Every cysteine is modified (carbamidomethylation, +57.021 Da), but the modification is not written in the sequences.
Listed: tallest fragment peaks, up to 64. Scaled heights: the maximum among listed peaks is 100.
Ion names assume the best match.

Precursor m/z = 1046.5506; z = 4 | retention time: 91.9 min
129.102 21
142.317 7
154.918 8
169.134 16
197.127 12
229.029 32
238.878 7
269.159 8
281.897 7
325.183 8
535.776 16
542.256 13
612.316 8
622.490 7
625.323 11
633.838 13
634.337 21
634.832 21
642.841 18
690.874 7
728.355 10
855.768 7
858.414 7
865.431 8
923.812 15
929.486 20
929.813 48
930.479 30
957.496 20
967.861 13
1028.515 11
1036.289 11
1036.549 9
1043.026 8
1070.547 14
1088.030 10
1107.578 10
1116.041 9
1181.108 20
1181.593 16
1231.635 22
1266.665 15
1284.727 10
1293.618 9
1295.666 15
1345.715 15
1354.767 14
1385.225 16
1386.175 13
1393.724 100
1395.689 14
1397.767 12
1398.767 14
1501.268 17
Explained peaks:
169.13  b3-18^2
197.13  internal PV
269.16  y2
535.78  b9^2
542.26  y5
633.84  b11-18^2
634.34  b11-17^2
642.84  b11^2
690.87  b12-17^2
728.36  y7
929.49  y25^3
929.81  y25^3 M+1
957.50  y9
1070.55  b9
1107.58  y20^2
1181.11  y21^2
1231.64  y22^2
1266.67  b11-18
1295.67  y23^2
1385.23  y25-17^2
1393.72  y25^2
1397.77  b12
1398.77  b12 M+1
First choice: KLLEGEEN(deam)RITIPVQTFSNLQIRETSLDTKSVSEGHL (uncertain, 50%); KLLEGEENR(cit)ITIPVQTFSNLQIRETSLDTKSVSEGHL (outside chance, 30%)
Measured neutral mass: 4182.173 Da

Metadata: Sampled organism(s): Homo sapiens. Experimental condition: material: frontal cortex; clinical group: Alzheimer's disease. For digestion, Lys-N was used. Acquisition: HCD on Orbitrap Eclipse.